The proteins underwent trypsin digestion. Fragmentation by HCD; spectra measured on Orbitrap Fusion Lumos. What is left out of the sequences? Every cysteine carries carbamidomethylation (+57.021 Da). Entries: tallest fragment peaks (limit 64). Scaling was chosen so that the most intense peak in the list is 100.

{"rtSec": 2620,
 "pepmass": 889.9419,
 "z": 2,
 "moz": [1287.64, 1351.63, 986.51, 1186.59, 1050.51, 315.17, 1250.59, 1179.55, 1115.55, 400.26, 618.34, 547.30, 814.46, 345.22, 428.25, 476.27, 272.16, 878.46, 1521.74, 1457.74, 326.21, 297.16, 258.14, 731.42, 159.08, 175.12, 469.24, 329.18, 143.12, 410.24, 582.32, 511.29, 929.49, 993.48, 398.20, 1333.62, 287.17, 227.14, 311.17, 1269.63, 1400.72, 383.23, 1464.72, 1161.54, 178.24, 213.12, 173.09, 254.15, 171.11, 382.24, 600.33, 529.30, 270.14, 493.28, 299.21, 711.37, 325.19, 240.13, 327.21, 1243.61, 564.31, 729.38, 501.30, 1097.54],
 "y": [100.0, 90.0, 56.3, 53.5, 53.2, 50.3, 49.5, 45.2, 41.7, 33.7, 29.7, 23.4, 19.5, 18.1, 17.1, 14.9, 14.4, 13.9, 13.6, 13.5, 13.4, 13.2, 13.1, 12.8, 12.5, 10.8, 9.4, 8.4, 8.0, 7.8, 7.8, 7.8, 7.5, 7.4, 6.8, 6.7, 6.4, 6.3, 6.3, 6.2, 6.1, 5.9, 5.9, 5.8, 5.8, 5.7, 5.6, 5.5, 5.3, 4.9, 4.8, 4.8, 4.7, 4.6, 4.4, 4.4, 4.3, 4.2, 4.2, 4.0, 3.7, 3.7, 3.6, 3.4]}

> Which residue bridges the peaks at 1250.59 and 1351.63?
The difference is 101.04, which corresponds to threonine (T), residue mass 101.05.

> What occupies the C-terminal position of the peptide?
R, that is, arginine.

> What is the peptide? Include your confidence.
{"TGVGITAEGDM[Oxidation]IAAMGLR": "99%"}

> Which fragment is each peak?
  143.12 internal-GI-CO
  159.08 b2
  171.11 internal-GI
  173.09 internal-TA
  175.12 y1
  240.13 b3-H2O
  254.15 internal-GIT-H2O
  258.14 b3
  272.16 internal-GIT
  287.17 a4
  297.16 b4-H2O
  315.17 b4
  327.21 internal-GVGI
  345.22 y3
  400.26 a5
  410.24 b5-H2O
  428.25 b5
  476.27 y4
  501.30 a6
  511.29 b6-H2O
  529.30 b6
  547.30 y5
  582.32 b7-H2O
  600.33 b7
  618.34 y6
  711.37 b8-H2O
  729.38 b8
  731.42 y7
  814.46 y8-CH4SO
  878.46 y8
  929.49 y9-CH4SO
  986.51 y10-CH4SO
  993.48 y9
  1050.51 y10
  1115.55 y11-CH4SO
  1161.54 b12
  1179.55 y11
  1186.59 y12-CH4SO
  1250.59 y12
  1287.64 y13-CH4SO
  1333.62 y13-H2O
  1351.63 y13
  1400.72 y14-CH4SO
  1457.74 y15-CH4SO
  1464.72 y14
  1521.74 y15

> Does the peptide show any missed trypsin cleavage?
Count: 0.